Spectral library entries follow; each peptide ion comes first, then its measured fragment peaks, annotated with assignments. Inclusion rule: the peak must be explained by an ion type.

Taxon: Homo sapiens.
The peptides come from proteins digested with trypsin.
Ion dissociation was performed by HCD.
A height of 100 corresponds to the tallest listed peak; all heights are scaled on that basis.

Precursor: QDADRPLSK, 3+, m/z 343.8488
84.045 51% immonium Q-NH3,
84.082 100% immonium K-NH3,
86.097 60% immonium L/I,
88.040 13% immonium D,
101.072 16% a1,
101.108 6% immonium K,
112.088 17% immonium R-NH3,
129.103 76% y1-H2O,
130.087 46% y1-NH3,
147.113 47% y1,
216.135 10% y2-H2O,
226.082 6% b2-H2O,
227.067 10% b2-NH3,
234.146 22% y2,
284.627 8% b5-H2O++,
300.696 13% y5++,
337.846 20% prec-H2O+++,
358.209 20% y6++,
389.697 9% b7-H2O++,
393.728 24% y7++,
433.215 6% b8-H2O++,
442.220 10% b8++,
451.241 9% y8++
Confidence: high, 99%

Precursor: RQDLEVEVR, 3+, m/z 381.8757
84.045 28% immonium E-H2O,
86.097 100% immonium L/I,
88.040 10% immonium D,
101.072 4% immonium Q,
102.056 38% immonium E,
112.088 7% immonium R-NH3,
157.110 4% y1-H2O,
158.093 7% y1-NH3,
175.119 39% y1,
201.124 12% int DL-CO,
229.118 8% int DL,
257.161 8% y2-NH3,
274.188 44% y2,
285.167 8% b2,
385.220 6% y3-H2O,
400.195 90% b3,
403.231 33% y3,
485.252 7% b8++,
502.299 32% y4,
513.279 28% b4,
613.331 11% y5-H2O,
614.330 12% a5,
631.341 14% y5,
642.320 23% b5
Confidence: high, 99%

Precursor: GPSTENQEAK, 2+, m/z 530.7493
84.045 4% immonium E-H2O,
84.082 19% immonium K-NH3,
101.071 3% immonium Q,
102.056 7% immonium E,
127.087 100% a2,
129.103 26% y1-H2O,
130.087 10% y1-NH3,
147.113 27% y1,
155.082 61% b2,
157.097 5% int PS-CO,
167.081 3% int PS-H2O,
185.091 5% int PS,
200.138 4% y2-H2O,
218.151 22% y2,
224.104 6% b3-H2O,
242.115 14% b3,
243.109 4% int NQ,
325.149 5% b4-H2O,
329.184 6% y3-H2O,
347.194 7% y3,
444.703 4% y8-H2O++,
458.221 4% y4-NH3,
502.241 11% y9++,
572.264 4% y5-NH3,
589.295 18% y5,
718.339 16% y6,
801.369 3% y7-H2O,
819.386 21% y7,
889.385 3% y8-NH3,
906.416 36% y8
Confidence: high, 99%